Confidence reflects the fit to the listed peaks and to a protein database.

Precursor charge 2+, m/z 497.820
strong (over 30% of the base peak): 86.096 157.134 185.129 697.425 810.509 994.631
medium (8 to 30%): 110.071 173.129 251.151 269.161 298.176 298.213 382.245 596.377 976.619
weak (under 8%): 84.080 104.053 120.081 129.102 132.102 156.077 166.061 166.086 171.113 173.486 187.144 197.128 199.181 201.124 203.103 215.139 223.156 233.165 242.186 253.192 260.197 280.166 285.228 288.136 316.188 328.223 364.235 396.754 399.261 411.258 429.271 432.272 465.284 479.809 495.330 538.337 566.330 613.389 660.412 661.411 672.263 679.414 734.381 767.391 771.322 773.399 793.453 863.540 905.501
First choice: ALITTILHL [60%]; or AILTTLIHL [40%]
The sequence fits with Ile and with Leu.
Precursor neutral mass: 993.625 Da
Explained peaks for the first candidate: Imm-L/I at 86.10 | Imm-H at 110.07 | y(1) at 132.10 | a(2) at 157.13 | b(2) at 185.13 | int. IT-CO at 187.14 | int. IT-H2O at 197.13 | int. TT at 203.10 | int. IT at 215.14 | y(2)-H2O at 251.15 | y(2) at 269.16 | int. ITT-H2O at 298.18 | b(3) at 298.21 | int. ITT at 316.19 | int. LIT at 328.22 | y(3)-H2O at 364.24 | y(3) at 382.25 | y(7)-H2O++ at 396.75 | b(4) at 399.26 | int. LITT at 429.27 | b(8)++ at 432.27 | int. TILH at 465.28 | y(4) at 495.33 | y(5) at 596.38 | b(6) at 613.39 | y(6)-H2O at 679.41 | y(6) at 697.43 | y(7) at 810.51 | b(8) at 863.54 | precursor at 994.63

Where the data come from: The sample analysed here came from Homo sapiens. Sample details: run type: fraction series; strain: SK-N-MC expressing HLA-A*02:01; material: cells; health: Ewing sarcoma; treatment: untreated; extract: HLA class I peptides (bb7.2 immunoprecipitation); fraction: 9. The spectra come from peptides that were not subjected to protease digestion. Instrument = Orbitrap Fusion.